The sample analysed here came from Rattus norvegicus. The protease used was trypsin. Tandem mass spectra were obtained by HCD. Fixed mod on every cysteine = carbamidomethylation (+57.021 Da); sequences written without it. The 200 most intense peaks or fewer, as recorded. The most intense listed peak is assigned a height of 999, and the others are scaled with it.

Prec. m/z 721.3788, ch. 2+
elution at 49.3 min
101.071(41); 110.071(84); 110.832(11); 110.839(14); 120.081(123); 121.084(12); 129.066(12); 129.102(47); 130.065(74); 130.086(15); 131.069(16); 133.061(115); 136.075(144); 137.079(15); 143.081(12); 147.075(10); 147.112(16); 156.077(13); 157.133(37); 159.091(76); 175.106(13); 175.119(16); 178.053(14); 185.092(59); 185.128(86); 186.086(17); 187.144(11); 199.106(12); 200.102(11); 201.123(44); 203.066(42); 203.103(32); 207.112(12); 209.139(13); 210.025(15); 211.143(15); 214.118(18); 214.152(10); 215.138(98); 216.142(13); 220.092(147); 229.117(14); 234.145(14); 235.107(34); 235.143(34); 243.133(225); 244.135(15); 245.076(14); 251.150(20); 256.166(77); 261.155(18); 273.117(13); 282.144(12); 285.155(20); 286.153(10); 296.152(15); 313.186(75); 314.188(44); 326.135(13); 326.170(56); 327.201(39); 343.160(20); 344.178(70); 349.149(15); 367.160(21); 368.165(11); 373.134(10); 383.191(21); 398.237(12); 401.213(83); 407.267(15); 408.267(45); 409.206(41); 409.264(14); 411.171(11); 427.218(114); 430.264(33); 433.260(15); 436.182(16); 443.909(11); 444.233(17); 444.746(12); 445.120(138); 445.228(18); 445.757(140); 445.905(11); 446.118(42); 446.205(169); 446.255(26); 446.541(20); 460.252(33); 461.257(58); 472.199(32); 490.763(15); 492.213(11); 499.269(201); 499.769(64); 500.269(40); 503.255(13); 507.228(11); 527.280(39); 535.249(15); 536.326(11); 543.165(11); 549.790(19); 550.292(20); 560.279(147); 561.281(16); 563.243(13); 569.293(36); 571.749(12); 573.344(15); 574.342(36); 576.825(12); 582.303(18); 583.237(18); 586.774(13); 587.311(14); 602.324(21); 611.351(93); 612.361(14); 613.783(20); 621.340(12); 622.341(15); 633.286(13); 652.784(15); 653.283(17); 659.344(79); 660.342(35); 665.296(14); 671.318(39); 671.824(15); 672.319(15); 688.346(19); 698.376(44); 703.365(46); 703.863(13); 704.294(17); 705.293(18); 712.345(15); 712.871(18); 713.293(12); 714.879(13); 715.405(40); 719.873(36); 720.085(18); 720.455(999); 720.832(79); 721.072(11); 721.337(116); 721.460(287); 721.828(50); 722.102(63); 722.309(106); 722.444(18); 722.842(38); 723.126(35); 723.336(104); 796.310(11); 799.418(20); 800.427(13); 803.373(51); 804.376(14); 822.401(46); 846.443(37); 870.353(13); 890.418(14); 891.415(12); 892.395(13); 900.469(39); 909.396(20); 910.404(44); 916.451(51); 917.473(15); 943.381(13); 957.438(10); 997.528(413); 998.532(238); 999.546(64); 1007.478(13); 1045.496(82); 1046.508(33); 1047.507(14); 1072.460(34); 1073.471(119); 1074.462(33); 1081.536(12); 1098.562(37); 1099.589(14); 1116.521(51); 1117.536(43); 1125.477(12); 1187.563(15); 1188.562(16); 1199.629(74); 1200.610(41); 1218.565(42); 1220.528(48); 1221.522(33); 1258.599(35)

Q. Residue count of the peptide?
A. Residues: 13.

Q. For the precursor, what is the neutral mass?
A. First m/z − 1.00728, then × 2: 1440.743 Da.

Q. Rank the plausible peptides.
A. LETTPTTSPLPER
Confidence: 0.99
Close rivals: none

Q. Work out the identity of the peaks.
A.
| m/z | ion |
|---|---|
| 997.53 | y9 |
| 998.53 | y9 iso1 |
| 243.13 | b2 |
| 499.27 | y9^2 |
| 427.22 | b4-H2O |
| 215.14 | a2 |
| 611.35 | y5 |
| 401.21 | y3 |
| 1199.63 | y11 |
| 344.18 | b3 |
| 499.77 | y9^2 iso1 |
| 326.17 | b3-H2O |
| 698.38 | y6 |
| 500.27 | y9^2 iso2 |
| 900.47 | y8 |
| 1098.56 | y10 |
| 799.42 | y7 |
| 550.29 | y10^2 iso1 |
| 549.79 | y10^2 |
| 445.23 | b4 |
| 712.87 | prec-NH3^2 |
| 175.12 | y1 |
| 244.14 | b2 iso1 |
| 490.76 | y9-NH3^2 |
| 216.14 | a2 iso1 |
| 800.43 | y7 iso1 |
| 1081.54 | y10-NH3 |
| 286.15 | y2-H2O |

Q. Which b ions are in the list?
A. b2, b3 and b4.